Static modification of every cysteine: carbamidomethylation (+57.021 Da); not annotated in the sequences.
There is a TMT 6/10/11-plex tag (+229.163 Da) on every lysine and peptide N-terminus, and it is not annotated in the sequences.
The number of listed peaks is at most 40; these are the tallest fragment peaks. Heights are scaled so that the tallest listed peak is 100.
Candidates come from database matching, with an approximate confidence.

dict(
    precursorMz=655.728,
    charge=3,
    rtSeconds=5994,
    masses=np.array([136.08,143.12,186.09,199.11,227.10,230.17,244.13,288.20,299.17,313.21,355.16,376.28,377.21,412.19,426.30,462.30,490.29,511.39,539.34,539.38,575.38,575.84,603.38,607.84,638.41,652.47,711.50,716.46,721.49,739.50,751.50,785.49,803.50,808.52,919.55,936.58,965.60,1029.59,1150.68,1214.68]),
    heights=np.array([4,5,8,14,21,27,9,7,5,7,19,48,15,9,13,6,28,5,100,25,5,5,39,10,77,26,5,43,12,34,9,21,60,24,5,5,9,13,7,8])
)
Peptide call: M[Oxidation]IILSPEQGIVYK
Conf.: firm
Alternatives: n/a
Formula: C85[13C]8H155N17[15N]2O24S; Cleavages seen: 11 of 12; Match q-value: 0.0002; Protein match: CoA-substrate-specific enzyme activase (Dhaf_2933, B8FYN3); Location: 18-30; Precursor neutral mass: 1964.162 Da; Order taken from the database: P6-E7
Labelled peaks:
376.28,y1
539.34,y2
638.41,y3
751.50,y4
808.52,y5
936.58,y6
377.21,b1
490.29,b2
603.38,b3
716.46,b4
803.50,b5
1029.59,b7
1214.68,b9
919.55,y6-NH3
426.30,b2-CH4SO
539.38,b3-CH4SO
652.47,b4-CH4SO
739.50,b5-CH4SO
785.49,b5-H2O
965.60,b7-CH4SO
1150.68,b9-CH4SO
462.30,a2
575.38,a3
186.09,internal QG
199.11,internal PE-CO
227.10,internal PE
299.17,internal QGI
355.16,internal PEQ
412.19,internal PEQG
136.08,immonium Y
230.17,cleaved tag

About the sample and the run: The sample material stems from Desulfitobacterium hafniense DCB-2. The protease used was trypsin. Data were collected with HCD fragmentation on Orbitrap Fusion Lumos.